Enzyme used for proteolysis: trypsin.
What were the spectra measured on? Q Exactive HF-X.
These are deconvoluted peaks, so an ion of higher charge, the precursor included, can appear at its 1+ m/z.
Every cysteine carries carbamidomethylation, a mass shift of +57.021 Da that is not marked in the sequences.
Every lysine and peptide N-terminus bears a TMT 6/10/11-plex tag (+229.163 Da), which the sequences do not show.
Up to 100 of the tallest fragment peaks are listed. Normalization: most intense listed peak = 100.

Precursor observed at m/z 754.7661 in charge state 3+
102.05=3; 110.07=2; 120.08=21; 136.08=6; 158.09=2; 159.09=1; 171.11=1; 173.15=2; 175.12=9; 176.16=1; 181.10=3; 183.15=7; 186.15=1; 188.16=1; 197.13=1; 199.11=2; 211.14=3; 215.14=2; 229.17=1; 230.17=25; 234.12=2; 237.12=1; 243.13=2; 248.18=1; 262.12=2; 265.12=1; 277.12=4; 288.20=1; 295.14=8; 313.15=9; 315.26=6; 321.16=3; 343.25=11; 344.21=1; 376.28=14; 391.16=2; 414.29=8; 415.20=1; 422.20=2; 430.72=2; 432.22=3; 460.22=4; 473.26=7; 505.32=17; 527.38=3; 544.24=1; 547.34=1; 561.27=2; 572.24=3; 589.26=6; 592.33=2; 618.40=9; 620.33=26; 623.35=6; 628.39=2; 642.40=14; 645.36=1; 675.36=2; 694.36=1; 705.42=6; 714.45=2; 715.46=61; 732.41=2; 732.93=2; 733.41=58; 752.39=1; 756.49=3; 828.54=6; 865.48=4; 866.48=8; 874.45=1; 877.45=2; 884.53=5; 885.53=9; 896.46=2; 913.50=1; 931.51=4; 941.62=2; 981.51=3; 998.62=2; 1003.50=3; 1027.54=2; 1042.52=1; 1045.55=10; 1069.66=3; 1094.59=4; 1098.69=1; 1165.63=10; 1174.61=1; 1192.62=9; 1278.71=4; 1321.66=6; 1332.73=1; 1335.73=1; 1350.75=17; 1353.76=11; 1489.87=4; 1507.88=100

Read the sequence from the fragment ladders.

Precursor m/z = 754.7661, charge = 3+, neutral mass = 2261.276 Da.

y-ion ladder, read starting at the C-terminus, from H2O plus a proton (19.018):
y1 376.28: +357.26 = K(+229.16)
y2 505.32: +129.04 = E
y3 618.40: +113.08 = L/I
y4 715.46: +97.06 = P
y5 828.54: +113.08 = L/I
y6 941.62: +113.08 = L/I
Gap from the last y ion to MH+: 1320.66 = a stretch of undetermined residues

Start at 1.007 (a proton) and follow the b series from the N-terminus:
b1 344.21: +343.20 = N with the terminal +229.16
b2 473.26: +129.05 = E
b3 620.33: +147.07 = F
b4 733.41: +113.08 = L/I
b6 931.51: +198.10 = a gap that fits P + T (order open)
b7 1045.55: +114.04 = N
b8 1192.62: +147.07 = F
b9 1321.66: +129.04 = E

The steps fix NEFL[198.10]NFELLPLEK, where a mass stands for residues that they leave open. L is written for L/I.

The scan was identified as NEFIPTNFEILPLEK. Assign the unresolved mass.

- PT: calculated 198.100, observed 198.10
Whole peptide: calculated 2261.271 Da, measured 2261.276.

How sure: 0.99
Ion assignments: immonium E = 102.05, immonium F = 120.08, whole tag = 230.17, internal-PTN-H2O = 295.14, internal-PTN = 313.15, b1 = 344.21, y1 = 376.28, internal-NFE = 391.16, internal-PTNF = 460.22, b2 = 473.26, y2 = 505.32, internal-PTNFE = 589.26, a3 = 592.33, y3 = 618.40, b3 = 620.33, a4 = 705.42, y4 = 715.46, b4 = 733.41, y5 = 828.54, b6-H2O = 913.50, b6 = 931.51, y6 = 941.62, b7-H2O = 1027.54, b7 = 1045.55, b8-H2O = 1174.61, b8 = 1192.62, b9 = 1321.66